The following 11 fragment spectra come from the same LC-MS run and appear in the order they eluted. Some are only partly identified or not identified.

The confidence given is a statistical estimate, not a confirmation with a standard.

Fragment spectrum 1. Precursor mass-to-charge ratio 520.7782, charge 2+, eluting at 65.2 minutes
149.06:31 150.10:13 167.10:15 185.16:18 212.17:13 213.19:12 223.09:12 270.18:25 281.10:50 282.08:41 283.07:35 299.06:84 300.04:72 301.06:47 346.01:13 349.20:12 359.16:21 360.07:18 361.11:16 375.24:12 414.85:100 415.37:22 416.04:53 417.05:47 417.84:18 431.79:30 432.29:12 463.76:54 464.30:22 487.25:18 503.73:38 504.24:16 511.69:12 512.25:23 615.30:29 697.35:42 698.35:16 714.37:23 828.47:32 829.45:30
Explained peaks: y3 +ALR (359.16), y4 +Q (487.25), y5 +Q (615.30), y6 +V (714.37), y7 +D (829.45), y7^2 (415.37), y8^2 +P (463.76), b2 +NP (212.17), y2-H2O (270.18), a3 (299.06), parent-H2O^2 (511.69)
Proposed peptide: NPDVQQALR
Conf.: very high
Close rivals: none found
Modifications: none
Monoisotopic mass: 1039.5411 Da
Backbone bonds with an ion: 6 of 8
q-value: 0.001
Neutral mass: 1039.542 Da

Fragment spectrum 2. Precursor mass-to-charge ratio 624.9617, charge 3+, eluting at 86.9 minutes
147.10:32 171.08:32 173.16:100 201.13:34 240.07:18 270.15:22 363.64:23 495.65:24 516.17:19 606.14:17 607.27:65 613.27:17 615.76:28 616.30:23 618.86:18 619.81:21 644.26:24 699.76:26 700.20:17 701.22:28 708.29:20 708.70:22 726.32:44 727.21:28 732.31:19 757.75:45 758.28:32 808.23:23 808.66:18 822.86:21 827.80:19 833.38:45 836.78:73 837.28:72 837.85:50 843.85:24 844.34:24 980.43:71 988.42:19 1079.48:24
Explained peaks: y10^2 (644.26), y11^2 +Q (708.70), y12^2 +V (757.75), y13^2 +T (808.23), y14^2 +G (836.78), b2 +SL (201.13), y2-H2O (270.15), b3-H2O (240.07), a2 (173.16)
Proposed peptide: SLGTVQQC(+57.02)C(+57.02)DAIDHLR
Conf.: high
Close rivals: none found
Modifications: carbamidomethylation on C8 and carbamidomethylation on C9
Monoisotopic mass: 1871.8618 Da
Backbone bonds with an ion: 5 of 15
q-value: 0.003
Neutral mass: 1871.863 Da

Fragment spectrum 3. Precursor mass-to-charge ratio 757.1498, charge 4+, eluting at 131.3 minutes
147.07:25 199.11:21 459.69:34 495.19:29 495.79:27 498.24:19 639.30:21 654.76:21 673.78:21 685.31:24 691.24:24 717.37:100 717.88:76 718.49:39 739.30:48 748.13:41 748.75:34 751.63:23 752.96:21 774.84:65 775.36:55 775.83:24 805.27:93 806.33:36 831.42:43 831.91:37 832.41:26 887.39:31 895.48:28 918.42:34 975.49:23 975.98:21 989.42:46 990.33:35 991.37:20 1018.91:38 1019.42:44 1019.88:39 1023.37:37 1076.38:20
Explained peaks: y13^2 (717.37), y14^2 +D (774.84), y15^2 +L (831.42), y16^2 +Q (895.48), y17^2 +C(+57.02) (975.49), y18^2 +S (1019.42), b6 (691.24), b7 +N (805.27), b8 +L (918.42), b8^2 (459.69), b9 +A (989.42), b9^2 (495.19), b10 +S (1076.38), b13^2 +C(+57.02)QL (739.30), y18-H2O^3 or b12-H2O^2 (673.78), parent-H2O^4 (752.96), b7+i (806.33), b9+i (990.33)
Proposed peptide: HPLDEVNLASC(+57.02)QLDPAGLHTLM(+15.99)PVLLR
Conf.: high
Close rivals: none found
Modifications: carbamidomethylation on C11 and oxidation on M22
Monoisotopic mass: 3024.5525 Da
Backbone bonds with an ion: 9 of 26
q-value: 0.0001
Neutral mass: 3024.570 Da

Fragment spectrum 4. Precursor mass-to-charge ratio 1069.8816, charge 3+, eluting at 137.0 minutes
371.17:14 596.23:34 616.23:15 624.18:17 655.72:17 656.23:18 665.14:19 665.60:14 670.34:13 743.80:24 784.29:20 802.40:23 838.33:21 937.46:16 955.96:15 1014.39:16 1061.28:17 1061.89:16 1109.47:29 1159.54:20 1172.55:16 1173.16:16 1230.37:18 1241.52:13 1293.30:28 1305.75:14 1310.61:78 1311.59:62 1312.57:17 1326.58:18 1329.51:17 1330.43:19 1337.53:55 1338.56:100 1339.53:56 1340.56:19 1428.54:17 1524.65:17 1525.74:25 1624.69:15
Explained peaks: y5 (596.23), y7 +LE (838.33), y8 +V (937.46), y11 +PYL (1310.61), y11^2 (655.72), y13 +DV (1524.65), b6 (624.18), b13 (1230.37), b14 +V (1329.51), b15 +V (1428.54), b16^2 +G (743.80), b17-H2O^2 or b17-NH3^2 (784.29), y11+i (1311.59)
Proposed peptide: VGPQLEGGM(+15.99)AC(+57.02)GGVVGVVDVPYLVLEPTHNK
Conf.: high
Close rivals: none found
Modifications: oxidation on M9 and carbamidomethylation on C11
Monoisotopic mass: 3206.6104 Da
Backbone bonds with an ion: 10 of 30
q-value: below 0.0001
Neutral mass: 3206.623 Da

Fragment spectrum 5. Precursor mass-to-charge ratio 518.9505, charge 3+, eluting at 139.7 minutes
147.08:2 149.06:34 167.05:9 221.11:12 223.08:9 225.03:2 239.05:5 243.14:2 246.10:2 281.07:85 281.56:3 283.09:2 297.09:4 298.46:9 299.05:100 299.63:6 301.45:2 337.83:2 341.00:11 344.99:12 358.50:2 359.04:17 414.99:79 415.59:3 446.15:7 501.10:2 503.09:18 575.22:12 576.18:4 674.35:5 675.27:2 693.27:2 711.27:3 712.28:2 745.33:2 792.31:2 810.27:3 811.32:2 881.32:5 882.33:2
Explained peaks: y2 +AR (246.10), y3 +L (359.04), y4 +S (446.15), y5 +E (575.22), y6 +V (674.35), y7 +A (745.33), b6 (711.27), b7 +V (810.27), b8 +A (881.32), b6-H2O (693.27), y5+i (576.18), y6+i (675.27), b6+i (712.28), b7+i (811.32), b8+i (882.33)
Proposed peptide: EPLELEVAVESLAR
Conf.: high
Close rivals: none found
Modifications: none
Monoisotopic mass: 1553.8301 Da
Backbone bonds with an ion: 7 of 13
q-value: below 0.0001
Neutral mass: 1553.830 Da

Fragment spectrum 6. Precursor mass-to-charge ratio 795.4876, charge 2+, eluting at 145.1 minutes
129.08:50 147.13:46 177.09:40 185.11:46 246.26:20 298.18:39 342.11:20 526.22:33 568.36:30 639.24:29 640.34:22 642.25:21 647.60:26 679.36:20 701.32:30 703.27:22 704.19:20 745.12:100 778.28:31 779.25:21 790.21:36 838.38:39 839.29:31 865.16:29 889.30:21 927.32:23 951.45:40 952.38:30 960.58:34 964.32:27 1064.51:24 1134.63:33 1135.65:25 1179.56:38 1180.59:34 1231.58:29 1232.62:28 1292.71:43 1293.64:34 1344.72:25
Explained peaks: y1 +K (147.13), y2 +V (246.26), y6 (701.32), y7 +H (838.38), y8 +I (951.45), y9 +I (1064.51), y10 +D (1179.56), y11 +L (1292.71), y12^2 +I (703.27), b2 +AL (185.11), b3 +I (298.18), b5 +LD (526.22), b6 +I (639.24), b11 (1231.58), b12 +I (1344.72), y1-H2O (129.08), y3-NH3 (342.11), y8+i (952.38), y10+i (1180.59), b11+i (1232.62), y11+i (1293.64)
Proposed peptide: ALILDIIHNIDIVK
Conf.: very high
Close rivals: none found
Modifications: none
Monoisotopic mass: 1588.9552 Da
Backbone bonds with an ion: 10 of 13
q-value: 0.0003
Neutral mass: 1588.961 Da

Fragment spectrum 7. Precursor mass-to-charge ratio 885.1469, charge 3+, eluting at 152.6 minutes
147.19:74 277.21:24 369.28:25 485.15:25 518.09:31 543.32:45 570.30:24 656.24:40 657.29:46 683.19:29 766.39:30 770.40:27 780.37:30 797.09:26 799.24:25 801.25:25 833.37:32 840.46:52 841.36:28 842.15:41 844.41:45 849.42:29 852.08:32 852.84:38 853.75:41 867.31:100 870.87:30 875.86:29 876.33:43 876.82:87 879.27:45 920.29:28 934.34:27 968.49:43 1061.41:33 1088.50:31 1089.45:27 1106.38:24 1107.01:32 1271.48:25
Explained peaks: y5 (543.32), y6 +L (656.24), y8 +AI (840.46), y9 +Q (968.49), b9 (1088.50), b16-H2O^2 or b16-NH3^2 (934.34), parent-H2O^3 (879.27), y8+i (841.36), b9+i (1089.45)
Proposed peptide: TKEQIVEM(+15.99)LVQEQLQAILPEAAR
Conf.: low
Close rivals: none found
Neutral mass: 2652.419 Da

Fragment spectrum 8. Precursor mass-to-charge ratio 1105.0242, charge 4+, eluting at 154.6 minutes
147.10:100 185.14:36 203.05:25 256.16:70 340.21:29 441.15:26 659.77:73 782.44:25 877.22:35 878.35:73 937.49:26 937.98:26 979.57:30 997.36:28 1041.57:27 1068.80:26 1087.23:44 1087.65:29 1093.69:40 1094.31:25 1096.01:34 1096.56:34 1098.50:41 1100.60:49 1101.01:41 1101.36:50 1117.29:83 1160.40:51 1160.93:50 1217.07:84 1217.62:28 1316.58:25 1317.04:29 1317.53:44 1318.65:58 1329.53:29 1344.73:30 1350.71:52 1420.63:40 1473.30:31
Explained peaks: y8 (878.35), y9 +T (979.57), y12 +PLE (1318.65), y17^2 (937.49), y25^2 (1473.30), y30^3 (1160.40), y32^3 +GI (1217.07), y35^3 +GNQ (1317.04), y36^3 +T (1350.71), b2 +AL (185.14), b3 +A (256.16), y28-H2O^3 (1087.65), y20^2 or y29^3 (1117.29), parent-H2O^4 (1100.60)
Proposed peptide: ALALTGNQGIEAAM(+15.99)DWLM(+15.99)EHEDDPDVDEPLETPLSHVLGR
Conf.: high
Close rivals: none found
Modifications: oxidation on M14 and oxidation on M18
Monoisotopic mass: 4416.0526 Da
Backbone bonds with an ion: 11 of 39
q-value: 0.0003
Neutral mass: 4416.068 Da

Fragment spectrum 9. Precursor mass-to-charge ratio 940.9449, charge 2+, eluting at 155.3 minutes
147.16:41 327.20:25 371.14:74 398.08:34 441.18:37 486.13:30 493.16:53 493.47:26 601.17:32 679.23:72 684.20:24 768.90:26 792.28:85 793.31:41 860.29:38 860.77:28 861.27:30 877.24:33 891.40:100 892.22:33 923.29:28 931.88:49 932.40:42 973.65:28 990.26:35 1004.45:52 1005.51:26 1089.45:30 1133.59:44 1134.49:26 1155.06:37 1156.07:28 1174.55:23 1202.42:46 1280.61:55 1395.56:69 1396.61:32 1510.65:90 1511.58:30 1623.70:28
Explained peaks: y5 (493.16), y6 +W (679.23), y7 +L (792.28), y8 +V (891.40), y9 +L (1004.45), y10 +E (1133.59), y11 +F (1280.61), y12 +D (1395.56), y13 +D (1510.65), y14 +L (1623.70), y15^2 +P (860.77), b3 +C(+57.02)PL (371.14), b4 +D (486.13), b5 +D (601.17), b7 +FE (877.24), b8 +L (990.26), b9 +V (1089.45), b10 +L (1202.42), a10 (1174.55), parent-H2O^2 (931.88), y7+i (793.31), y8+i (892.22), y9+i (1005.51), y10+i (1134.49), y12+i (1396.61), y13+i (1511.58)
Proposed peptide: C(+57.02)PLDDFELVLWSSGSR
Conf.: very high
Close rivals: none found
Modifications: carbamidomethylation on C1
Monoisotopic mass: 1879.8774 Da
Backbone bonds with an ion: 11 of 15
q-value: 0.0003
Neutral mass: 1879.875 Da

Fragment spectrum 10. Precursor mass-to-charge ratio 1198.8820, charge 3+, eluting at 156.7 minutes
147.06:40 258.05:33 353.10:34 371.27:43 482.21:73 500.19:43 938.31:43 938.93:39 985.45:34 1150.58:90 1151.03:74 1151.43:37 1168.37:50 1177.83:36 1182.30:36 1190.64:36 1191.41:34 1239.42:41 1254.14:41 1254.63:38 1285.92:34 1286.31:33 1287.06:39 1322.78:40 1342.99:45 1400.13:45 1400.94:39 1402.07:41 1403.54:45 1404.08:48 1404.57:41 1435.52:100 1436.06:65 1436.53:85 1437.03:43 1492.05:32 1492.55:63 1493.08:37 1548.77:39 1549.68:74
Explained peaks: y9 (985.45), y22^2 (1285.92), y25^2 +ADL (1435.52), y26^2 +L (1492.05), b3 +EGA (258.05), b4 +L (371.27), b5 +E (500.19), b17^2 (938.31), b5-H2O (482.21)
Proposed peptide: EGALELLADLC(+57.02)ENM(+15.99)DNAADFC(+57.02)QLSGM(+15.99)HLLVGR
Conf.: low
Close rivals: none found
Neutral mass: 3593.624 Da

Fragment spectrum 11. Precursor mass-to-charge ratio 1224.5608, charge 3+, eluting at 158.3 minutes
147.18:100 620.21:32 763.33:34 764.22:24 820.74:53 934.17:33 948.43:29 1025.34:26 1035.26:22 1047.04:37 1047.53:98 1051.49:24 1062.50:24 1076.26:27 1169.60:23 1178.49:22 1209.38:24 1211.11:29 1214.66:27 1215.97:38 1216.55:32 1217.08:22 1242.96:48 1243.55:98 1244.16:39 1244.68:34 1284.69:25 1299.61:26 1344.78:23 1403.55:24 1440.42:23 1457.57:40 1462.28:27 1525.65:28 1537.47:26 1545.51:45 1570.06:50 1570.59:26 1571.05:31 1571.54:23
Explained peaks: y14 (1525.65), y14^2 (763.33), y15^2 +N (820.74), y22^2 (1243.55), y26^2 (1457.57), y28^2 +PQ (1570.06), y28^3 (1047.04), y29^3 +S (1076.26), b12 (1284.69), b22^2 (1215.97), b11-H2O (1169.60), a13 (1403.55), y23^2 or b24-H2O^2 (1299.61)
Proposed peptide: DDSESPQGEEIPFEM(+15.99)VLLNPDAEGNPLDHFSAR
Conf.: low
Close rivals: none found
Neutral mass: 3670.661 Da

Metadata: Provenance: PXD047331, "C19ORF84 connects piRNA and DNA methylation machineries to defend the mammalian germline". The sample under study is from Mus musculus. The peptides result from digestion with trypsin. Data were collected with HCD fragmentation on Orbitrap Fusion Lumos. Fragments were measured at unit resolution, so match them within 0.5 m/z.